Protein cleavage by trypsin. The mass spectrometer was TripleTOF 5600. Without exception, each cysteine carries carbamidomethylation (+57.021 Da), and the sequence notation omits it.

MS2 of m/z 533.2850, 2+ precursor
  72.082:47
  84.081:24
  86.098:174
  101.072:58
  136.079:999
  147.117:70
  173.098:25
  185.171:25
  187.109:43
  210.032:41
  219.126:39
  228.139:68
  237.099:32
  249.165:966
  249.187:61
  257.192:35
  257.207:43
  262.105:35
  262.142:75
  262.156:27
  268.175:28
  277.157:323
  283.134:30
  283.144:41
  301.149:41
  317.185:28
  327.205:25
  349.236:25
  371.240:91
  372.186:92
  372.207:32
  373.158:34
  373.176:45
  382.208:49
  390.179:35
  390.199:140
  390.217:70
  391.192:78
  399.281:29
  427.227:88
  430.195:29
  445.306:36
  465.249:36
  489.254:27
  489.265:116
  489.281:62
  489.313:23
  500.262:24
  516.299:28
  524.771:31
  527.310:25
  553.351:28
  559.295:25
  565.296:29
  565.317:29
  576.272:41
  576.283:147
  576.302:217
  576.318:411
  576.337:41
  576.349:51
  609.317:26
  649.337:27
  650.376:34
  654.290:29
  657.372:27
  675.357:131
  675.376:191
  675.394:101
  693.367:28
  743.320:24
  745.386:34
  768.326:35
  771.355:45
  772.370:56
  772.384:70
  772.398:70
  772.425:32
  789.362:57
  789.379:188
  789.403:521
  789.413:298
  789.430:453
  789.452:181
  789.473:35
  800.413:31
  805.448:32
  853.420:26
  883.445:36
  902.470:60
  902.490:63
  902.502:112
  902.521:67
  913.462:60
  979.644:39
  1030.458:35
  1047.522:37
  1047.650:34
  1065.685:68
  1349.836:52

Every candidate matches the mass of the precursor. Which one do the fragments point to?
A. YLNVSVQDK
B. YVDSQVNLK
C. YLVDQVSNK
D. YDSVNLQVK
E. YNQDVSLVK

Candidate A. Matched b and y fragment ions: 9 for A, 1 for B, 3 for C, 1 for D and 1 for E.

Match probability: 0.99
What each peak is:
| m/z | ion |
|---|---|
| 72.082 | imm(V) |
| 84.081 | imm(K-NH3) |
| 86.098 | imm(L/I) |
| 101.072 | imm(Q) |
| 262.142 | y2 |
| 277.157 | b2 |
| 301.149 | internal NVS |
| 327.205 | internal LNV |
| 372.186 | y3-H2O |
| 373.176 | y3-NH3 |
| 390.199 | y3 |
| 391.192 | b3 |
| 430.195 | internal SVQD |
| 489.265 | y4 |
| 524.771 | parent-NH3++ |
| 559.295 | b5-H2O |
| 576.302 | y5 |
| 675.376 | y6 |
| 772.384 | y7-NH3 |
| 789.413 | y7 |
| 902.490 | y8 |